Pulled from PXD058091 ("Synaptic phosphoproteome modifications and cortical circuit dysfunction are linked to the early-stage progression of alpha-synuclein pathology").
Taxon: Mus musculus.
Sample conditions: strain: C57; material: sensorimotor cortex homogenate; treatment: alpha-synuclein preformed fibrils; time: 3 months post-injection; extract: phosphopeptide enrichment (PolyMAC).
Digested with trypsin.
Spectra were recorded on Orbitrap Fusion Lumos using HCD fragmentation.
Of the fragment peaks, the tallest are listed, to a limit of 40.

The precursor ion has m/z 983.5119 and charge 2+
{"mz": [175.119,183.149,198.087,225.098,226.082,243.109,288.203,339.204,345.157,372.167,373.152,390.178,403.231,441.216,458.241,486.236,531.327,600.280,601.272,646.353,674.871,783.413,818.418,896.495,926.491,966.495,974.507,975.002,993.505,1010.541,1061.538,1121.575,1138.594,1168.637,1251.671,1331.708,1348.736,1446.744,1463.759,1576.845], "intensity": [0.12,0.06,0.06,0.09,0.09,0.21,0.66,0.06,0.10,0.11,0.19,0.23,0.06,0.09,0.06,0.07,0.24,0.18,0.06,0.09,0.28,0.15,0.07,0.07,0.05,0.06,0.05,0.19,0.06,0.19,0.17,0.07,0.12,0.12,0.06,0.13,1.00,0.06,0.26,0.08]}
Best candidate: QNFIDPLQNLHDKDLR [very strong]
Modifications: none
Formula: C86H136N26O27
Precursor error: +1.2 ppm
Intensity explained: 84%
Bonds covered: 13 of 15
Species: Mus musculus
Stretches of unproven order: Q1-N2, P6-L7
Annotation: 1348.736: y11 | 288.203: y2 | 674.871: y11++ | 1463.759: y12 | 531.327: y4 | 390.178: b3 | 243.109: b2 | 975.002: parent-NH3++ | 373.152: b3-NH3 | 1010.541: y8 | 600.280: b5-H2O | 783.413: y6 | 1331.708: y11-NH3 | 1138.594: y9 | 175.119: y1 | 372.167: b3-H2O | 646.353: y5 | 226.082: b2-NH3 | 225.098: b2-H2O | 1576.845: y13 | 1121.575: y9-NH3 | 896.495: y7 | 486.236: b4-NH3 | 403.231: y3 | 339.204: PLQ internal | 1446.744: y12-NH3 | 993.505: y8-NH3 | 974.507: parent-H2O++